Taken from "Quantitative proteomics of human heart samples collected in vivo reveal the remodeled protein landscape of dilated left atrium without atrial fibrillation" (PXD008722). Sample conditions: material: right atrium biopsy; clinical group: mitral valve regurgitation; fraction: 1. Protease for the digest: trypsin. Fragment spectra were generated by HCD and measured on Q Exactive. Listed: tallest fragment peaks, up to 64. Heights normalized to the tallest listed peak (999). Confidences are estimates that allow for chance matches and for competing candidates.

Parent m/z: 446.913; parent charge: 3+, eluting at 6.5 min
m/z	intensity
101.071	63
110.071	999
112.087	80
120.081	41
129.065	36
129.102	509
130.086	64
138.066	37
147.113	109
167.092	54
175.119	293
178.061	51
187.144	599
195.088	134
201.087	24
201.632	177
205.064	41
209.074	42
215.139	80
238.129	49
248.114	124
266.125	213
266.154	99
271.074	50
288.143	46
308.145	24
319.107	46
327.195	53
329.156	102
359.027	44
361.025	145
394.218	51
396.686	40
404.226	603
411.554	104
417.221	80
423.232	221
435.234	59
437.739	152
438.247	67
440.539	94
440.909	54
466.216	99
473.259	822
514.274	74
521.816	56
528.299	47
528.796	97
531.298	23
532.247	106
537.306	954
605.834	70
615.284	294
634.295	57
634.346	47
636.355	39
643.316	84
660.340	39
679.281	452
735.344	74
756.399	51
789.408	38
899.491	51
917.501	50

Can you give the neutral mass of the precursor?
1337.717 Da, i.e. (m/z − 1.00728) × 3.

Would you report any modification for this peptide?
No reportable modification.

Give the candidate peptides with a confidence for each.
{"AGHKATLEEARR": 0.99}

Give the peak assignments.
* 101.07 = a2+
* 110.07 = imm(H)
* 112.09 = imm(R-NH3)
* 129.07 = b2+
* 167.09 = int(GH-CO)
* 175.12 = y1+
* 187.14 = int(TL-CO)
* 195.09 = int(GH)
* 201.09 = int(EA)
* 201.63 = y3++
* 215.14 = int(TL)
* 238.13 = a3+
* 248.11 = b3-H2O+
* 266.13 = b3+
* 266.15 = y4++
* 394.22 = b4+
* 404.23 = y10+++
* 423.23 = y11+++
* 437.74 = y7++
* 438.25 = int(HKAT)
* 440.91 = precursor-H2O+++
* 473.26 = y8++
* 514.27 = y4-NH3+
* 528.30 = y9-H2O++
* 528.80 = y9-NH3++
* 531.30 = y4+
* 537.31 = y9++
* 605.83 = y10++
* 634.35 = y11++
* 643.32 = y5-NH3+
* 660.34 = y5+
* 756.40 = y6-NH3+